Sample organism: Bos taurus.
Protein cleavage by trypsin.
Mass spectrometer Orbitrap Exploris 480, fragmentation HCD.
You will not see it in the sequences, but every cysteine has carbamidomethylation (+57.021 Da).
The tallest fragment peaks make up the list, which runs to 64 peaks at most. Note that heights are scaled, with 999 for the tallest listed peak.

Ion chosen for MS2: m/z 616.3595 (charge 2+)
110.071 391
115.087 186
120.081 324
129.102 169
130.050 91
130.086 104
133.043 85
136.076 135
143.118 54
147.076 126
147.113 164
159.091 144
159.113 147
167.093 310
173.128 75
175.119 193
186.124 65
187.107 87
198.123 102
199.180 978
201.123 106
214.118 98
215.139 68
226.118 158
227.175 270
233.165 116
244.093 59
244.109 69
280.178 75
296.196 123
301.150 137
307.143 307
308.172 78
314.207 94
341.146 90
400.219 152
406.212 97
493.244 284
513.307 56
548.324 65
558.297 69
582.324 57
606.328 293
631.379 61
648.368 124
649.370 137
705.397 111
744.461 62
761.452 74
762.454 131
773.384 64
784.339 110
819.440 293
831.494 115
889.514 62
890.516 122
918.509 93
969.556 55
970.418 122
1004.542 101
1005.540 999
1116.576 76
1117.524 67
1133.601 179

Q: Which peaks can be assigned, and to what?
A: 147.113 [y1+], 307.143 [y2+], 406.212 [y3+], 493.244 [y4+], 606.328 [y5+], 705.397 [y6+], 819.440 [y7+], 918.509 [y8+], 1005.540 [y9+], 227.175 [b2+], 314.207 [b3+], 129.102 [y1-H2O+], 130.086 [y1-NH3+], 296.196 [b3-H2O+], 199.180 [a2+], 159.113 [internal SV-CO], 173.128 [internal IS-CO], 186.124 [internal VN-CO], 187.107 [internal SV], 201.123 [internal IS], 214.118 [internal VN], 301.150 [internal SVN], 400.219 [internal SVNV], 133.043 [Imm-C(cam)]

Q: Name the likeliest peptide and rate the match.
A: LISVNVLSVCK
Match confidence: 0.99

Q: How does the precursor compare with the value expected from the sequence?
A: A theoretical m/z of 616.3576 puts the error at +3.1 ppm.

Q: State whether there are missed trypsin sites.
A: It has none.